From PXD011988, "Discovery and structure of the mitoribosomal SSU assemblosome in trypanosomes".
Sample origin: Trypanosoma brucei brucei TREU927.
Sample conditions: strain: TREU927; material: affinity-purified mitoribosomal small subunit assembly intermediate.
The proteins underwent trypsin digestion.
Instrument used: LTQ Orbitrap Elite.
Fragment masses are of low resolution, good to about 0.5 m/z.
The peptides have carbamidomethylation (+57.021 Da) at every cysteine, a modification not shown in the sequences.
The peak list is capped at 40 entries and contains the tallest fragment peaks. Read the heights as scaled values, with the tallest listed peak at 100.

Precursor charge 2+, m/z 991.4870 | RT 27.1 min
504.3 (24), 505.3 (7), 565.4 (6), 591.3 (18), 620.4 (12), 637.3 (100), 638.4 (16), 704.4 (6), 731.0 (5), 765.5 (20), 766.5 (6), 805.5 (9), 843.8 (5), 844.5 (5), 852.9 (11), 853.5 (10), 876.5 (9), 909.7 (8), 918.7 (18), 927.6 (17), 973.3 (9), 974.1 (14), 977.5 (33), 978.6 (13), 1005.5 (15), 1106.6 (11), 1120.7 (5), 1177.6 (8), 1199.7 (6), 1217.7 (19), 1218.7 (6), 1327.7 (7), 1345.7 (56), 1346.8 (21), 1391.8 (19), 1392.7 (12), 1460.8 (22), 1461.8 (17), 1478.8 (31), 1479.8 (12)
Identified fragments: y4 at 504.3, y5 at 591.3, y6 at 704.4, y7 at 805.5, y8 at 876.5, y9 at 1005.5, y10 at 1120.7, y11 at 1217.7, y12 at 1345.7, y13 at 1460.8, b5 at 637.3, b6 at 765.5, b8 at 977.5, b9 at 1106.6, b10 at 1177.6, b12 at 1391.8, b13 at 1478.8, b16^2+ at 918.7, y11-18 at 1199.7, y12-18 at 1327.7, b5-17 at 620.4, b7-18 at 844.5, b5 13C at 638.4, b8 13C at 978.6, y11 13C at 1218.7, y12 13C at 1346.8, b12 13C at 1392.7, b13 13C at 1479.8
Ranking:
1. RFFADKPDEATLSPEMK: very strong
Modified residues: none | Monoisotopic mass: 1980.9615 Da | Mass error: -1.0 ppm | Organism: Trypanosoma brucei | Observed mass: 1980.959 Da